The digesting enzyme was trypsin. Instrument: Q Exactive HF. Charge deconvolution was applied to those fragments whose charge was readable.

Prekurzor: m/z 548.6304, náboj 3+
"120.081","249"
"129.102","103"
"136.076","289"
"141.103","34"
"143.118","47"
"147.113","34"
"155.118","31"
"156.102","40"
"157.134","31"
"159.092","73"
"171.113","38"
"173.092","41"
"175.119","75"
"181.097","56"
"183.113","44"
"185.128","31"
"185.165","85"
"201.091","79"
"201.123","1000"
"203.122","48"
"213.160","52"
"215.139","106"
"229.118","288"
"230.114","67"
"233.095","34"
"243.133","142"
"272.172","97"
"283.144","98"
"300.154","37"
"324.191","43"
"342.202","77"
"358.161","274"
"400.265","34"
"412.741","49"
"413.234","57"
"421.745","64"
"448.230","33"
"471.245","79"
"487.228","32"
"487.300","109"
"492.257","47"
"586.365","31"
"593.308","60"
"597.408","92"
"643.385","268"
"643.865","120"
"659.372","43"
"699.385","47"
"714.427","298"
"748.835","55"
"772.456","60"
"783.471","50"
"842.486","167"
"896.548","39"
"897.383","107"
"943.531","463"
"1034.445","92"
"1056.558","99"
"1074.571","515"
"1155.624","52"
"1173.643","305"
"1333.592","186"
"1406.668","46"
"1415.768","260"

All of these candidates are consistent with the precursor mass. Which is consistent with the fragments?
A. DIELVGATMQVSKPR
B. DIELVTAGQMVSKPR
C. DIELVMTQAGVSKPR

(C)
Matched b and y ions: 13 for A, 12 for B and 17 for C.

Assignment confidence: 0.99
Peak assignments: 175.119 is y1 +R; 272.172 is y2 +P; 400.265 is y3 +K; 487.300 is y4 +S; 586.365 is y5 +V; 643.385 is y6 +G; 714.427 is y7 +A; 842.486 is y8 +Q; 421.745 is y8++; 943.531 is y9 +T; 1074.571 is y10 +M; 1173.643 is y11 +V; 643.865 is y12++ +L; 1415.768 is y13 +E; 229.118 is b2 +DI; 358.161 is b3 +E; 471.245 is b4 +L; 412.741 is y8-H2O++; 413.234 is y8-NH3++; 1056.558 is y10-H2O; 1155.624 is y11-H2O; 699.385 is y13-H2O++; 201.123 is a2; 185.165 is internal LV-CO; 213.160 is internal LV; 215.139 is internal IE-CO; 230.114 is internal TQ; 233.095 is internal MT; 243.133 is internal IE; 324.191 is internal ELV-H2O; 342.202 is internal ELV